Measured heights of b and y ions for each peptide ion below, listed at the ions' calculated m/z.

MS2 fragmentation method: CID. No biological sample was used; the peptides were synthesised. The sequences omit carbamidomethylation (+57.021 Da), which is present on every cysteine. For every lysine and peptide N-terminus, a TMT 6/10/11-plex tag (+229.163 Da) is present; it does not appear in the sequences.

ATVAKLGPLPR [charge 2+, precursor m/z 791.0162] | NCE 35
272.1717 100 y2
301.2073 400 b1
385.2558 10 y3
402.2550 250 b2
465.3128 160 b5^2
482.3085 180 y4
501.3234 260 b3
505.3396 90 y7^2
521.8549 310 b6^2
539.3300 509 y5
540.8582 20 y8^2
550.3656 310 b7^2
572.3605 330 b4
590.3924 160 y9^2
598.8920 90 b8^2
640.9162 999 y10^2
652.4141 400 y6
655.4340 819 b9^2
703.9604 190 b10^2
929.6184 509 b5
1009.6720 350 y7
1042.7025 519 b6
1080.7091 519 y8
1099.7240 350 b7
1179.7775 260 y9
1196.7767 20 b8
1280.8252 529 y10
1309.8608 350 b9
1406.9136 200 b10

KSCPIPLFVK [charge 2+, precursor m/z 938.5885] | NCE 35
376.2757 420 y1
473.3204 240 y6^2
475.3441 220 y2
522.8174 130 b5^2
587.4281 380 b1
601.8621 20 y8^2
622.4125 260 y3
627.8859 290 b7^2
645.3781 90 y9^2
674.4601 230 b2
701.4200 190 b8^2
735.4966 30 y4
750.9543 190 b9^2
832.5494 999 y5
834.4908 110 b3
931.5435 40 b4
945.6335 30 y6
1042.6863 240 y7
1044.6276 709 b5
1141.6804 20 b6
1202.7169 160 y8
1254.7644 180 b7
1289.7489 380 y9
1401.8329 300 b8
1500.9012 500 b9

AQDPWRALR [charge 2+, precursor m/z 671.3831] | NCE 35
301.2073 20 b1
359.2401 10 y3
399.7403 30 y6^2
429.2659 30 b2
515.3412 40 y4
544.2928 999 b3
584.3273 20 b8^2
641.3456 170 b4
798.4733 649 y6
913.5002 10 y7
983.5260 10 b6
1167.6472 50 b8

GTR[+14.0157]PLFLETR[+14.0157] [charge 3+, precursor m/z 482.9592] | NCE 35
189.1346 40 y1
279.6817 50 b3^2
290.1823 360 y2
384.7501 10 b5^2
388.2393 20 b2
419.2249 40 y3
445.2607 60 y7^2
458.2843 150 b6^2
514.8264 50 b7^2
532.3090 40 y4
558.3561 20 b3
579.3477 999 b8^2
580.8430 110 y9^2
629.8715 90 b9^2
679.3774 50 y5
792.4614 20 y6
889.5142 40 y7

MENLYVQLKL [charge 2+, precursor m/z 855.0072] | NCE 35
361.2107 70 b1
489.3598 140 y2
490.2533 160 b2
553.3627 30 y7^2
602.4438 170 y3
604.2962 170 b3
610.3842 260 y8^2
717.3802 230 b4
730.5024 210 y4
789.4599 999 b9^2
829.5709 220 y5
880.4436 200 b5
979.5120 200 b6
992.6342 220 y6
1105.7183 110 y7
1107.5706 150 b7
1219.7612 150 y8
1220.6547 180 b8
1348.8037 100 y9